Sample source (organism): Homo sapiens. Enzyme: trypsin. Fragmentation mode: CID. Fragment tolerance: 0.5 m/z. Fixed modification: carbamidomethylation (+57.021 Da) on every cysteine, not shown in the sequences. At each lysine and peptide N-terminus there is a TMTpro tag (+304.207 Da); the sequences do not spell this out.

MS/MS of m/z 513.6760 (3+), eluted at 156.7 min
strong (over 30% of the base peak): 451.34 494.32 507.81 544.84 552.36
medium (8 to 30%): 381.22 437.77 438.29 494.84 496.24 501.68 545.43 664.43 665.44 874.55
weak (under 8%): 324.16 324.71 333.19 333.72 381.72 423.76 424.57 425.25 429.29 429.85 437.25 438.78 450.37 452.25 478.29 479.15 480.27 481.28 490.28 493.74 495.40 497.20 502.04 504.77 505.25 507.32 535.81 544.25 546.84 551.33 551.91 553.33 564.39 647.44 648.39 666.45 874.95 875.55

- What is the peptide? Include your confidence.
  VLFPLLTK (high)

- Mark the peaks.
  b5++ (437.77), y1 (451.34), y1 M+1 (452.25), b6++ (494.32), p-H2O+++ (507.81), b7++ (544.84), y2 (552.36), y2 M+1 (553.33), b3 (664.43), y3 (665.44), y3 M+1 (666.45), b5 (874.55)

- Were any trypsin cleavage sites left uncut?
  The peptide contains none.

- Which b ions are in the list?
  b3, b5, b6 and b7.

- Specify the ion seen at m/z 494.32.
  m/z 494.32 is identified as b6++, representing the first 6 residues (VLFPLL), charge 2+.